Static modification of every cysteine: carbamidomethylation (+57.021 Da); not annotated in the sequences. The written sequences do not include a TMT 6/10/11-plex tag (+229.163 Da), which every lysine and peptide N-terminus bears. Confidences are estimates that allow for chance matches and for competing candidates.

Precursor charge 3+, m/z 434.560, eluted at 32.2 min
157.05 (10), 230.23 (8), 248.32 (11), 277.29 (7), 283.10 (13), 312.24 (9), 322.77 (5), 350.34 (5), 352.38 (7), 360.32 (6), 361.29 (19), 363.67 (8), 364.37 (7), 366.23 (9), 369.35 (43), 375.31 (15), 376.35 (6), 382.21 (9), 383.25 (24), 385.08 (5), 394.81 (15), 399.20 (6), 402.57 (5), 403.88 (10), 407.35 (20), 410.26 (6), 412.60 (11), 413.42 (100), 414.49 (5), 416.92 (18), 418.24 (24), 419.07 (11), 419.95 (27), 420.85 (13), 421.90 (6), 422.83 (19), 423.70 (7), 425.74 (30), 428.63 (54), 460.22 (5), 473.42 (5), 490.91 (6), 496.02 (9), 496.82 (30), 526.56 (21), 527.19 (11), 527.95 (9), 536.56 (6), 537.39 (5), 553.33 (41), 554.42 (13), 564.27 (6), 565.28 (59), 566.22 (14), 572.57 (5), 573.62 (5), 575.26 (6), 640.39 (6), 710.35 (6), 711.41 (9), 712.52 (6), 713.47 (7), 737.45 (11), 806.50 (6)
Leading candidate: MGM[+15.9949]PSGLAHR
Confidence in the match: 0.95
Modifications: oxidation on M3
Molecular formula: C51[13C]4H93N16[15N]O15S2
Monoisotopic mass: 1300.6583 Da
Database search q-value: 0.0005
Protein's organism: Mus musculus
Stretches of unproven order: none
Peak labels:
277.29: y5^2+
312.24: y2
361.29: b1
366.23: y3-NH3 or b5-H2O^2+
369.35: y7^2+
375.31: b5^2+
383.25: y3
394.81: b6-H2O^2+
403.88: b6^2+
418.24: b2
428.63: parent-H2O^3+
460.22: b7^2+
496.02: b8^2+
553.33: y5
554.42: y5 13C
564.27: b9^2+
565.28: b3
566.22: b3 13C
640.39: y6
737.45: y7
806.50: b6

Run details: The sample was taken from Mus musculus. The study tests whether alternative complement pathway factor B (Cfb) is needed for sub-RPE deposit formation in Efemp1 R345W knock-in mice, a model with features of age-related macular degeneration. Eye proteomes from aged mice of different genotypes were compared by TMT11 multiplexed quantitative proteomics. All runs are fractions of one pooled labelled sample. Whole eyes minus lens; reduction, alkylation, ethanol-chloroform precipitation, trypsin digestion, TMT11 labelling, pooled, high-pH reversed-phase fractionation into 12 fractions, SPS-MS3 on Orbitrap Fusion Lumos. The enzyme used for digestion was trypsin. The instrument in this experiment was Orbitrap Fusion Lumos; ions were fragmented by CID. The fragment scans are low resolution (about ±0.5 m/z).